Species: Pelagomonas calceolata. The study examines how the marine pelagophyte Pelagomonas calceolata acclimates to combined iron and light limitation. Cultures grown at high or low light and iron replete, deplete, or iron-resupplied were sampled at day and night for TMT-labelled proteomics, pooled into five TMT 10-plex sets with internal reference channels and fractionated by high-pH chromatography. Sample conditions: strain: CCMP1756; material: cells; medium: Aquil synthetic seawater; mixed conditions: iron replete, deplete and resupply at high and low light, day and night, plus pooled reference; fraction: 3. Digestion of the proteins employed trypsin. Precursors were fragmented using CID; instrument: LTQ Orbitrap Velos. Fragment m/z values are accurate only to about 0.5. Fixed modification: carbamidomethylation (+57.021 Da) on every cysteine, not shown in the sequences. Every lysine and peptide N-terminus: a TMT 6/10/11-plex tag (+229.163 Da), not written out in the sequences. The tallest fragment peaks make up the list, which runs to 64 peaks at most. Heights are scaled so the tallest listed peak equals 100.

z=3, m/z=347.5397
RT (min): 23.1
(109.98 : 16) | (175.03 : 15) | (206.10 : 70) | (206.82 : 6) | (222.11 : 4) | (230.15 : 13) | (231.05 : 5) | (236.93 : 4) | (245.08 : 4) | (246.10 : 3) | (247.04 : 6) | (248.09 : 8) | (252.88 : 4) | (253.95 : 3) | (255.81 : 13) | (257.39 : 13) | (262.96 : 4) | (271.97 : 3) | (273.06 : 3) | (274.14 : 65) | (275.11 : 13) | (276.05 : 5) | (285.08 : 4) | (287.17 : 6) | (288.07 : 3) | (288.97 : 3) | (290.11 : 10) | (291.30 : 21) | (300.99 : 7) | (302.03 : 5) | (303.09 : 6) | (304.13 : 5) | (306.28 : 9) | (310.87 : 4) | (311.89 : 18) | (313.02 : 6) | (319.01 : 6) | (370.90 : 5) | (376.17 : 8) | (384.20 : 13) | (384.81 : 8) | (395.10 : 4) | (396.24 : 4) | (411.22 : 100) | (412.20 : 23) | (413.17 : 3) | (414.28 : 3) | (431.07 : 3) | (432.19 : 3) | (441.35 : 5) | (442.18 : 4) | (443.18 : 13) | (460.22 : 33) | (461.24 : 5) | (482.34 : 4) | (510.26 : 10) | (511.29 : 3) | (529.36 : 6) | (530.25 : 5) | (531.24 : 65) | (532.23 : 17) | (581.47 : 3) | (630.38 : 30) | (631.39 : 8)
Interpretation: TEAVHVR
P(correct): 99%
Molecular formula: C42[13C]4H78N13[15N]O13
Theoretical neutral mass: 1039.5977 Da
Cleavages seen: 5 of 6
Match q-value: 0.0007
Protein's organism: Pelagomonas calceolata
Explained peaks:
* 109.98 = immonium H
* 175.03 = y1
* 206.10 = y3^2+
* 255.81 = y4^2+
* 274.14 = y2
* 291.30 = y5^2+
* 384.20 = b5^2+
* 411.22 = y3
* 412.20 = y3 iso1
* 432.19 = a2
* 460.22 = b2
* 461.24 = b2 iso1
* 510.26 = y4
* 511.29 = y4 iso1
* 531.24 = b3
* 532.23 = b3 iso1
* 630.38 = b4
* 631.39 = b4 iso1